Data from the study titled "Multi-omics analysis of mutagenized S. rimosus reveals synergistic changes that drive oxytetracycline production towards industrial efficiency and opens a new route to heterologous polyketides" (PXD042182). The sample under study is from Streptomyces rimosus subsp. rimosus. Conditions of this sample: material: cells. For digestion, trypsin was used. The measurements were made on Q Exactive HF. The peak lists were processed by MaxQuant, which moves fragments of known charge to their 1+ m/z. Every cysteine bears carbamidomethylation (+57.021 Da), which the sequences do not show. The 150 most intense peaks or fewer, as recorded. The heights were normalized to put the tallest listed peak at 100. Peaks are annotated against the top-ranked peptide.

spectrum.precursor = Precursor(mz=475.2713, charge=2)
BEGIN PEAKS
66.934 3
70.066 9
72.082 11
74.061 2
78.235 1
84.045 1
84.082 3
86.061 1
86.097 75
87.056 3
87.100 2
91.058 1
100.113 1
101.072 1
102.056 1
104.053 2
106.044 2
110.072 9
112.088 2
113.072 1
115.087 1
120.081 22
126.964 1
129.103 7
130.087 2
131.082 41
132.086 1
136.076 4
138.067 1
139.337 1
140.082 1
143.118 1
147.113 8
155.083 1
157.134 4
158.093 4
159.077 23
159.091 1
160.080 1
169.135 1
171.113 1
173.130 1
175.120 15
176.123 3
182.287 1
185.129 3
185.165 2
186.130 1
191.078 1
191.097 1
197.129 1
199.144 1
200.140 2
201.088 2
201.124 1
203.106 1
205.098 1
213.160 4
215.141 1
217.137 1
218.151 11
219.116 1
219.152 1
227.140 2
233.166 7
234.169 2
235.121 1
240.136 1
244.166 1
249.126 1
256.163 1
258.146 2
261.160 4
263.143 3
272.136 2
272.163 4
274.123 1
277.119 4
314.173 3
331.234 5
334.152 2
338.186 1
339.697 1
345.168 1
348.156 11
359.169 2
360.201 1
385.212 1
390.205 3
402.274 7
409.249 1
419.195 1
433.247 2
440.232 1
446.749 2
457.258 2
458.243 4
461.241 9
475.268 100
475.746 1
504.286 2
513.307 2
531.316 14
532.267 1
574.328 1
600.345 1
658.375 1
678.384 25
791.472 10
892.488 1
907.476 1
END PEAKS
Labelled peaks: y1+ 147.113 | y2+ 218.151 | y3+ 331.234 | y4+ 402.274 | y5+ 531.316 | y6+ 678.384 | y6++ 339.697 | y7+ 791.472 | b2+ 159.077 | b3+ 272.163 | y1-H2O+ 129.103 | y1-NH3+ 130.087 | y2-H2O+ 200.140 | y2-NH3+ 201.124 | y5-H2O+ 513.307 | a2+ 131.082 | a3+ 244.166 | int. AL-CO 157.134 | int. AL 185.129 | int. EA 201.088 | int. LF-CO 233.166 | int. FE-CO 249.126 | int. LF 261.160 | int. FE 277.119 | int. EAL 314.173 | int. FEA 348.156 | int. EALA 385.212 | int. LFE 390.205 | int. ALFE 461.241 | imm E-H2O 84.045 | imm K-NH3 84.082 | imm L/I 86.097 | imm E 102.056 | imm F 120.081 | imm L/I isotope 87.100 | a2+ isotope 132.086 | b2+ isotope 160.080 | int. AL isotope 186.130 | y2+ isotope 219.152 | int. LF-CO isotope 234.169
Putative peptide: SALFEALAK
Assignment confidence: 0.99
Runners-up: none close
PTMs: none | Chemical formula: C44H72N10O13 | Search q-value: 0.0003 | Taxon: Streptomyces rimosus | Precursor neutral mass: 948.528 Da | Residues whose order the peaks leave open: S1-A2